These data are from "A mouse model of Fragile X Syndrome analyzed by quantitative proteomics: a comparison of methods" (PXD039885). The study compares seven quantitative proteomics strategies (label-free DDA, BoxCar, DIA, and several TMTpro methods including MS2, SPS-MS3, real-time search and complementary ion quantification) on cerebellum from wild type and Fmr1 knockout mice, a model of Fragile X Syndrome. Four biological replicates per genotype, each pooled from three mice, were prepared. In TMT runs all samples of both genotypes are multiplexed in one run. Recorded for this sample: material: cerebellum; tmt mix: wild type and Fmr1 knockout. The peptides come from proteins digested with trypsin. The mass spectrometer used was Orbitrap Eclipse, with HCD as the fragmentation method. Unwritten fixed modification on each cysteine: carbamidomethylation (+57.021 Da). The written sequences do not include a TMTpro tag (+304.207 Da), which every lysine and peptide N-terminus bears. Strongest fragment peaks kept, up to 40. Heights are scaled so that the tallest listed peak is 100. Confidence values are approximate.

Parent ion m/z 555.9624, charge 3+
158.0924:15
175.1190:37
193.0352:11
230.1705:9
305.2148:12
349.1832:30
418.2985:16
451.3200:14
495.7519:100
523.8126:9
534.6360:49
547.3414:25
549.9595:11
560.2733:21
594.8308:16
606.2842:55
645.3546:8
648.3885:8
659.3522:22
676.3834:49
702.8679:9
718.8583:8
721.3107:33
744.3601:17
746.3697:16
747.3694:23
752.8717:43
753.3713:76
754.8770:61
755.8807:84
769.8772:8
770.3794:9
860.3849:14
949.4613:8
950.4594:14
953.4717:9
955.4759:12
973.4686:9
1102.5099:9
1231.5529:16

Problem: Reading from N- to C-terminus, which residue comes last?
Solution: R, that is, arginine.

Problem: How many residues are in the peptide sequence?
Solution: A total of 12 residues.

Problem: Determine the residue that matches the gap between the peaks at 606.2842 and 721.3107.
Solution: Gap: 115.0265 | Match: aspartate (D) | Residue mass: 115.0269

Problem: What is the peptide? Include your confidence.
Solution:
- LEELRDGAESSR (confident)

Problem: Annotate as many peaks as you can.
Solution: 158.0924 y(1)-NH3; 175.1190 y(1); 305.2148 intact tag; 349.1832 y(3); 418.2985 b(1); 495.7519 y(9)^2; 547.3414 b(2); 549.9595 prec-H2O^3; 560.2733 y(10)^2; 594.8308 b(8)^2; 606.2842 y(6); 648.3885 a(3); 659.3522 b(9)^2; 676.3834 b(3); 702.8679 b(10)^2; 721.3107 y(7); 860.3849 y(8)-NH3; 973.4686 y(9)-NH3; 1102.5099 y(10)-NH3; 1231.5529 y(11)-NH3

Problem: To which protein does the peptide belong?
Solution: Brefeldin A-inhibited guanine nucleotide-exchange protein 3 (Arfgef3, Q3UGY8), residues 458 to 469.

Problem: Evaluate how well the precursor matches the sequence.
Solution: The theoretical m/z is 555.9624, which gives an error of 0.0 ppm.

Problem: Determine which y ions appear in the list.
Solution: y1, y3, y6, y7, y9 and y10.